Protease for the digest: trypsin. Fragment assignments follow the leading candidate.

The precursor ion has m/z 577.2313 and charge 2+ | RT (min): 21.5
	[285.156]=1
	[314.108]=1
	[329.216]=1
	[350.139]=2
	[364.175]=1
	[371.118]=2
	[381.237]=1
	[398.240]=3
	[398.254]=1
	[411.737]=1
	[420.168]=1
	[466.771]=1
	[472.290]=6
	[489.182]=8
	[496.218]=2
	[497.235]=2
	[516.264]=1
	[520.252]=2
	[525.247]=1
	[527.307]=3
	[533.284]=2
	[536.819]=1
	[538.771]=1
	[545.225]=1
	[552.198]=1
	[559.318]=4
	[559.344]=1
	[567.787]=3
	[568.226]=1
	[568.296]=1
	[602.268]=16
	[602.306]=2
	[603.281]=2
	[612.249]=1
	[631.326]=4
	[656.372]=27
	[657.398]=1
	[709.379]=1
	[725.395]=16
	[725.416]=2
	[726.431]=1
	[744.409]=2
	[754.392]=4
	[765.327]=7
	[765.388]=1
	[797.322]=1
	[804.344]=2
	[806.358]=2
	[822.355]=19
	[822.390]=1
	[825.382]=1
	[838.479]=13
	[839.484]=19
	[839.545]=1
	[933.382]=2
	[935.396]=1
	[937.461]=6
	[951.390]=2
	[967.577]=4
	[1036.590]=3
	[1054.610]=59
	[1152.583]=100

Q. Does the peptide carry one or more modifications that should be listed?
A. Yes, the peptide is modified: phosphorylation on Y7.

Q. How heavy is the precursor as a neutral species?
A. The m/z less the proton mass (1.00728), all multiplied by 2, is 1152.448 Da.

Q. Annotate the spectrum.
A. {"y3": 489.182, "y4": 602.268, "y5": 765.327, "y6": 822.355, "y7": 951.390, "b5": 552.198, "y7-H2O": 933.382, "b4-H2O": 371.118, "prec-H2O^2+": 568.226}

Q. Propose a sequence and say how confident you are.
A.
1. DSEGYIY(ph)AR: secure, 99%

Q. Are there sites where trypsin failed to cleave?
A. No.

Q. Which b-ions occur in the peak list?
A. b5.

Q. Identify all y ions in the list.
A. y3, y4, y5, y6 and y7.